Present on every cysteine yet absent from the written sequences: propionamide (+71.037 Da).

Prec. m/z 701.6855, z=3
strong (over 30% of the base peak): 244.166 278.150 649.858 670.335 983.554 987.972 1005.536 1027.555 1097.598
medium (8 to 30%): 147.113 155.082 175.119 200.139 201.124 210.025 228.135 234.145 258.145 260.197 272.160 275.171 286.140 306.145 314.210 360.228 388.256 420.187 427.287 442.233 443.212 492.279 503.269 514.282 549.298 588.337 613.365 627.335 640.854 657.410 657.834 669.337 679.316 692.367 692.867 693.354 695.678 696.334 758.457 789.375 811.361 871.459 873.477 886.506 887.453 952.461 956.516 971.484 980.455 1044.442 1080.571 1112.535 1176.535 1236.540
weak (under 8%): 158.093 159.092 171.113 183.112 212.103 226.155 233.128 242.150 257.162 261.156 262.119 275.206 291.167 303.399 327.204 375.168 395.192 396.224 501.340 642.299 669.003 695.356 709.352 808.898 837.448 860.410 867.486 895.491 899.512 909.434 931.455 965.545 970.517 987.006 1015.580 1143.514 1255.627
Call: KASAEGPLLGPEAAPSGEGAGSK and a sodium ion in place of a proton (+21.982 Da), position not fixed by the fragments
How sure: tentative
Precursor neutral mass: 2102.035 Da
Peak labels:
y1+ +K 147.113
y2+ +S 234.145
y3+ +G 291.167
y9+ 789.375
y9++ 395.192
y10+ +A 860.410
y11+ +A 931.455
y14+ +GPE[+21.9819] 1236.540
y18++ 808.898
y21++ +SAE 952.461
y22++ +A 987.972
b2+ +KA 200.139
b9+ 867.486
b14++ 657.834
b2-NH3+ 183.112
precursor-H2O+++ 695.678

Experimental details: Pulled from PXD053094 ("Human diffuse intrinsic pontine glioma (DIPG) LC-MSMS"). The sample derives from Homo sapiens. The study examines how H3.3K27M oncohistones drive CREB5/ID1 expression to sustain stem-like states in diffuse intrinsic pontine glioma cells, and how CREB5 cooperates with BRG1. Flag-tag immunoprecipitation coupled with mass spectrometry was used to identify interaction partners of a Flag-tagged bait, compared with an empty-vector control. Sample details: material: anti-Flag immunoprecipitate from whole-cell lysate; extract: Flag affinity pull-down, SDS-PAGE gel bands. Protein digestion was performed with trypsin. The fragmentation method was HCD, and the measurements were made on Q Exactive HF.